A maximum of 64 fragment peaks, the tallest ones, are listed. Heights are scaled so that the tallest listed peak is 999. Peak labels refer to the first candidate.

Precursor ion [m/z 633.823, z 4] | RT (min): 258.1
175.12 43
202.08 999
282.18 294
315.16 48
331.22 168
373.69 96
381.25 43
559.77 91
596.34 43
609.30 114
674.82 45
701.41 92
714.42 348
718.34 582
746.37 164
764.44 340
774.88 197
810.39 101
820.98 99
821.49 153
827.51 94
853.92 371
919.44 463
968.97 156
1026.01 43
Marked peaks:
mz,ion
175.12,y1
202.08,b2
282.18,IPA internal
315.16,b3
331.22,y2
373.69,y5^2+
381.25,PALV internal
559.77,y9^2+
596.34,b6
609.30,y4
674.82,y11^2+
718.34,y12^2+
746.37,y5
774.88,y13^2+
810.39,y14^2+
853.92,y15^2+
919.44,y16^2+
968.97,y17^2+
ID: SNIPALVMSAISMVGVTDHYDRR
Probability: 0.50
Could also be: SNIPAIVMSAISMVGVTDHYDRR [0.50]

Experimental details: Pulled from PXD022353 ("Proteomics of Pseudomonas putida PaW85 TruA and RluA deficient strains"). The analysed material came from Pseudomonas putida KT2440. Sample conditions: strain: PaW85 (KT2440 isogenic); material: whole cells; genotype: wild type; medium: M9 glucose + casamino acids; time: mid-log phase. The protein sample was treated with trypsin for digestion. Mass spectrometer: LTQ Orbitrap XL.